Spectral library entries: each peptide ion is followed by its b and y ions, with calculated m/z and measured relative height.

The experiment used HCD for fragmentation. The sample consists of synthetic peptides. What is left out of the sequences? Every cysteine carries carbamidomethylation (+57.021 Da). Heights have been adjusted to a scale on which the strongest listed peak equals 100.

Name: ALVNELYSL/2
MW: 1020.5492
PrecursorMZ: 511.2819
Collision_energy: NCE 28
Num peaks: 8
132.102 97 y1
185.128 33 b2
219.134 100 y2
382.197 10 y3
398.240 29 b4
527.282 15 b5
640.366 26 b6
890.462 9 b8

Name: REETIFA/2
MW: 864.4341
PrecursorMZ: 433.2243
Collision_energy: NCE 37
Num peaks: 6
237.123 36 y2
286.151 8 b2
415.194 38 b3
516.241 100 b4
629.325 37 b5
776.394 2 b6

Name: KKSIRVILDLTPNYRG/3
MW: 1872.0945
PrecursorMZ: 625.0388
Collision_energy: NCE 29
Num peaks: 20
129.102 61 b2++
257.197 7 b2
303.653 24 y5++
354.177 13 y6++
395.204 5 y3
413.287 8 b7++
469.829 11 b8++
509.247 5 y4
527.343 33 b9++
583.885 28 b10++
606.299 100 y5
634.408 30 b11++
707.347 25 y6
808.960 89 y14++
820.431 22 y7
873.007 76 y15++
935.458 14 y8
1048.542 5 y9
1053.678 6 b9
1166.762 4 b10

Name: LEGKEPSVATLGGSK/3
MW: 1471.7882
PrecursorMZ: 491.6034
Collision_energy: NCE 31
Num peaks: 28
147.113 21 y1
234.145 9 y2
243.134 35 b2
281.663 3 y6++
291.166 6 y3
317.182 3 y7++
348.188 61 y4
371.193 7 b7++
420.727 7 b8++
428.250 6 b4
456.245 7 b9++
458.759 12 y10++
461.272 40 y5
557.293 19 b5
562.320 59 y6
563.311 13 b11++
587.327 7 y12++
615.838 38 y13++
620.333 5 b13++
633.357 100 y7
680.359 35 y14++
732.425 12 y8
741.378 56 b7
819.457 10 y9
840.446 16 b8
911.483 5 b9
916.510 67 y10
1045.552 12 y11

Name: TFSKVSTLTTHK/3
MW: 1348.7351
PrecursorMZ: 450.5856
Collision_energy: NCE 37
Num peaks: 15
147.113 32 y1
249.123 22 b2
284.172 100 y2
336.155 4 b3
385.219 53 y3
486.267 95 y4
507.801 6 y9++
551.317 8 y10++
563.319 16 b5
599.351 36 y5
650.351 9 b6
700.399 24 y6
751.398 9 b7
787.431 83 y7
886.499 62 y8

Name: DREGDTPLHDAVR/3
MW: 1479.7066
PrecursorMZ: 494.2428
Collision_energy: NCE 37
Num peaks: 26
175.119 30 y1
272.135 5 b2
274.187 4 y2
287.117 1 b5++
299.159 69 y5++
337.641 6 b6++
345.224 56 y3
355.701 4 y6++
386.167 2 b7++
401.178 2 b3
404.227 13 y7++
454.751 5 y8++
458.199 16 b4
460.251 85 y4
511.239 3 b9++
540.775 1 y10++
568.752 9 b10++
573.226 92 b5
597.310 100 y5
604.271 2 b11++
605.297 1 y11++
674.274 87 b6
710.394 30 y6
771.327 2 b7
807.447 11 y7
884.411 21 b8

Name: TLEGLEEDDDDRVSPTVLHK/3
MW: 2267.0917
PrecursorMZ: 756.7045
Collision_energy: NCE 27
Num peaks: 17
147.113 21 y1
215.139 69 b2
284.172 10 y2
344.182 13 b3
397.256 6 y3
401.203 9 b4
514.287 6 b5
576.330 7 y10++
643.330 9 b6
691.357 9 y12++
694.425 4 y6
748.871 22 y13++
813.392 26 y14++
877.913 46 y15++
934.455 11 y16++
962.966 71 y17++
1027.487 100 y18++

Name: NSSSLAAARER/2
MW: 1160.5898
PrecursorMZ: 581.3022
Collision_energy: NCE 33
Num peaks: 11
175.119 100 y1
202.082 31 b2
289.114 9 b3
304.162 8 y2
480.765 29 y9++
524.281 25 y10++
602.337 12 y5
673.374 29 y6
873.490 13 y8
960.522 10 y9
987.485 41 b10

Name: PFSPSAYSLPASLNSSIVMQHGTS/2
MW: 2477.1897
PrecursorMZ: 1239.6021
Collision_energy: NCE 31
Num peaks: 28
245.128 14 b2
332.160 23 b3
401.178 23 y4
429.213 3 b4
516.245 5 b5
529.237 7 y5
587.282 12 b6
660.277 18 y6
750.346 19 b7
759.345 16 y7
837.378 11 b8
872.429 5 y8
950.462 15 b9
959.461 7 y9
1046.494 10 y10
1047.515 3 b10
1074.026 7 y21++
1118.552 3 b11
1160.536 10 y11
1273.620 7 y12
1360.653 9 y13
1431.690 4 y14
1432.711 3 b14
1528.742 100 y15
1641.827 12 y16
1728.859 14 y17
1891.922 7 y18
1962.959 3 y19

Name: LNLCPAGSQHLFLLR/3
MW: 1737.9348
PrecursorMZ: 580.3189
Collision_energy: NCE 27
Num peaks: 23
175.119 2 y1
228.134 26 b2
288.203 1 y2
341.218 13 b3
399.753 1 y6++
401.287 1 y3
501.249 2 b4
507.298 1 y8++
535.809 5 y9++
539.759 1 b10++
548.355 4 y4
571.327 4 y10++
619.854 100 y11++
661.440 2 y5
699.869 30 y12++
756.411 15 y13++
798.498 3 y6
813.433 6 y14++
926.557 1 y7
1013.589 1 y8
1070.611 3 y9
1141.648 1 y10
1238.700 6 y11

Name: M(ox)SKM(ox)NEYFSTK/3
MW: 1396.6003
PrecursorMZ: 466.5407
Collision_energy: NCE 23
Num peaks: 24
147.113 8 y1
235.075 3 b2
241.634 9 y4++
248.160 7 y2
255.606 1 b4++
312.628 7 b5++
323.166 11 y5++
335.193 30 y3
377.149 55 b6++
387.687 2 y6++
458.681 12 b7++
482.261 100 y4
510.205 4 b4
518.226 5 y8++
532.215 2 b8++
582.274 10 y9++
624.248 9 b5
625.790 26 y10++
645.324 99 y5
753.291 17 b6
774.367 8 y6
888.410 3 y7
916.354 2 b7
1035.445 1 y8

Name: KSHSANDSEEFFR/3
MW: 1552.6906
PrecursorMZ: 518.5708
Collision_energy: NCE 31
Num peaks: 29
175.119 25 y1
216.134 3 b2
220.616 3 b4++
235.132 4 y3++
256.135 5 b5++
313.156 9 b6++
322.187 28 y2
353.193 10 b3
364.174 2 y5++
370.670 45 b7++
407.690 3 y6++
414.186 32 b8++
440.225 5 b4
469.256 71 y3
478.707 15 b9++
511.262 7 b5
522.225 2 y8++
543.228 11 b10++
598.298 100 y4
625.305 8 b6
713.305 3 y12++
727.341 61 y5
740.332 17 b7
814.373 33 y6
827.364 8 b8
929.400 10 y7
956.407 8 b9
1043.443 5 y8
1085.449 2 b10

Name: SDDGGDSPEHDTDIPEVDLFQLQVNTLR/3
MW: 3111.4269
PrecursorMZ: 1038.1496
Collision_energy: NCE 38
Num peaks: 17
175.119 56 y1
203.066 12 b2
288.203 16 y2
389.251 11 y3
503.294 46 y4
602.362 60 y5
730.421 85 y6
843.505 100 y7
971.563 90 y8
997.349 9 b10
1112.376 14 b11
1118.632 97 y9
1231.716 26 y10
1328.451 99 b13
1346.743 33 y11
1441.535 65 b14
1671.906 14 y14